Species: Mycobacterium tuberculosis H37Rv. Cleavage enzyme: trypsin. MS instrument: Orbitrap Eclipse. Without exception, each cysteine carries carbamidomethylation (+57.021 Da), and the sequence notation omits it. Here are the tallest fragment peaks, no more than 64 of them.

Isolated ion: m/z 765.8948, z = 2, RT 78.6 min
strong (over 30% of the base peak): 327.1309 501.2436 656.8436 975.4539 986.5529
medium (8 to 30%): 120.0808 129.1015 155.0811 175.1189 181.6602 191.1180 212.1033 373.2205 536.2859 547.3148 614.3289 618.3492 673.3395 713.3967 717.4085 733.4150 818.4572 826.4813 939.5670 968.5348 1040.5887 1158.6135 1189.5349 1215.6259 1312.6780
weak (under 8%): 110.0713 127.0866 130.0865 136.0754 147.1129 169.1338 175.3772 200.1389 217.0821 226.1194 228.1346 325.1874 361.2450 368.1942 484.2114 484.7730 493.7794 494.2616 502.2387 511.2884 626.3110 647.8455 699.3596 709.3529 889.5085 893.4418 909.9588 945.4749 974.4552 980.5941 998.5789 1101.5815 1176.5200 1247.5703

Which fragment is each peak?
147.11 -> y1+ +K; 361.25 -> y3+ +TL; 547.31 -> y5+ +AD; 618.35 -> y6+ +A; 717.41 -> y7+ +V; 818.46 -> y8+ +T; 889.51 -> y9+ +A; 986.55 -> y10+ +P; 493.78 -> y10++; 1101.58 -> y11+ +D; 1158.61 -> y12+ +G; 1215.63 -> y13+ +G; 1312.68 -> y14+ +P; 656.84 -> y14++; 129.10 -> y1-H2O+; 130.09 -> y1-NH3+; 968.53 -> y10-H2O+; 484.77 -> y10-H2O++; 647.85 -> y14-H2O++; 191.12 -> a2+; 212.10 -> int. PGG; 226.12 -> int. APG; 327.13 -> int. PGGD; 511.29 -> int. PATVAA; 120.08 -> imm F

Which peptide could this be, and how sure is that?
FAPGGDPATVAADTLK (confidence 99%)
Apparently also in the isolation window: ESCDTLIVIPNDR/2 at m/z 766.38, with 175.12 -> y1+; 217.08 -> b2+; 501.24 -> y4+; 614.33 -> y5+; 713.40 -> y6+; 826.48 -> y7+; 939.57 -> y8+